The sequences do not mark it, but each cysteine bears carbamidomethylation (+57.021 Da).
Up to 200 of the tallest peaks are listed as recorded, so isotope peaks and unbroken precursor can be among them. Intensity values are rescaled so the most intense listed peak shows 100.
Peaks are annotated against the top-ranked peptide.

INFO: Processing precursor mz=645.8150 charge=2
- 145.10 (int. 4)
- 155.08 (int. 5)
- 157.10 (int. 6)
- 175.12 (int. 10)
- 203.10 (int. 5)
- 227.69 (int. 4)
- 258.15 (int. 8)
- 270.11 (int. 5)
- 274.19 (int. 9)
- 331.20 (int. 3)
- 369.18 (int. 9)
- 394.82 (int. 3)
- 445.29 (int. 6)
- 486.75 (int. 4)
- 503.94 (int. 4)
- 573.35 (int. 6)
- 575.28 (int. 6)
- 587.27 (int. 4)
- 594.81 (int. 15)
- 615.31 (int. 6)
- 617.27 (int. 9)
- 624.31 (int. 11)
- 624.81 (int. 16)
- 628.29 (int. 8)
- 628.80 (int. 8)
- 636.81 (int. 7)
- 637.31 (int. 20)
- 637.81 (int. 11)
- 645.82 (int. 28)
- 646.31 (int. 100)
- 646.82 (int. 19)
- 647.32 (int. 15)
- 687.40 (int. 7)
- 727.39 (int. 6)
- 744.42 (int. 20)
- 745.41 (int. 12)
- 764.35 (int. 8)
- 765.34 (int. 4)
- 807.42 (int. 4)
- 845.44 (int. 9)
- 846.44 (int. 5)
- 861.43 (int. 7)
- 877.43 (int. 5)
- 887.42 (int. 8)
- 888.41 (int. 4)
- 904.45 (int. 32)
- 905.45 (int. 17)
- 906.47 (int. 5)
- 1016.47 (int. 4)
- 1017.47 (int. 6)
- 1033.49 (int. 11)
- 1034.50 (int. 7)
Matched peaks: 175.12 = y1 | 274.19 = y2 | 445.29 = y3 | 573.35 = y4 | 687.40 = y5 | 744.42 = y6 | 904.45 = y7 | 1033.49 = y8 | 157.10 = b2 | 258.15 = b3 | 727.39 = y6-NH3 | 887.42 = y7-NH3 | 1016.47 = y8-NH3 | 587.27 = y10-H2O^2+ | 369.18 = b4-H2O | 636.81 = precursor-H2O^2+ | 637.31 = precursor-NH3^2+ | 645.82 = precursor^2+ | 637.81 = precursor-NH3^2+ M+1 | 745.41 = y6 M+1 | 905.45 = y7 M+1
Assignment: VGTECGNQK(carb)VR
Conf.: 90%
Elemental formula: C50H87N19O19S; Bond coverage: 9 of 10; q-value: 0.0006; Protein: Filamin-A (FLNA, P21333); Organism: Homo sapiens; Neutral mass: 1289.615 Da

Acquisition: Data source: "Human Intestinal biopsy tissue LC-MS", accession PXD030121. Sampled organism(s): Homo sapiens. Biopsy ground in liquid nitrogen, TCA/acetone precipitation, urea solubilisation, reduction/alkylation, trypsin digestion; EASY-nLC 1200 nanoflow LC, Orbitrap Exploris 480, label-free. Sample details: material: colon biopsy tissue; clinical group: severe ulcerative colitis; treatment: none (no infliximab history). The digesting enzyme was trypsin. Fragment spectra were generated by HCD and measured on Orbitrap Exploris 480.